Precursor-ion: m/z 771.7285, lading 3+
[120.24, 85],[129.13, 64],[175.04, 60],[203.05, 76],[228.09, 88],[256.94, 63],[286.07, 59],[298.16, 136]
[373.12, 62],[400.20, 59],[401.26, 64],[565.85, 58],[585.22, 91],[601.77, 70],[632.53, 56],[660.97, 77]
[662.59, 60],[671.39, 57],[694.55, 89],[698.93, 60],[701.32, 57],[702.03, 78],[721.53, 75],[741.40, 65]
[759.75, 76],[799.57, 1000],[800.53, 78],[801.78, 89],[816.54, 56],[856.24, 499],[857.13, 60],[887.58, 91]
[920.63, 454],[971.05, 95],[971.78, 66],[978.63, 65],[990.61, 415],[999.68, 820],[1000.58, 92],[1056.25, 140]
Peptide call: DSLGTELPIRPGELNWMTAGR
Match confidence: 0.90
Monoisotopic mass: 2312.1583 Da | Precursor mass error: +2.3 ppm | Bond coverage: 8 of 20 | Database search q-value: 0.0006 | Precursor neutral mass: 2312.164 Da | Order not shown by the fragments: D1-S2, P8-I9, R10-N15, W16-R21
Fragment assignments:
  799.57 y14++
  999.68 y18++
  856.24 y15++
  920.63 y16++
  990.61 y18-H2O++
  1056.25 y19++
  298.16 b3-H2O
  971.05 y17++
  585.22 b6-H2O
  694.55 y12++
  203.05 b2
  721.53 y6
  373.12 b4
  286.07 y3-NH3

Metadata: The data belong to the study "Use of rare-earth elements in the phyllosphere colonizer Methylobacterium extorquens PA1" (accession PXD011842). The sample was sourced from Methylorubrum extorquens PA1. Conditions of this sample: strain: PA1; material: bacterial cells. Digestion was done with trypsin. Mass spectrometer Orbitrap Fusion, fragmentation HCD. Fragment tolerance: 0.5 m/z.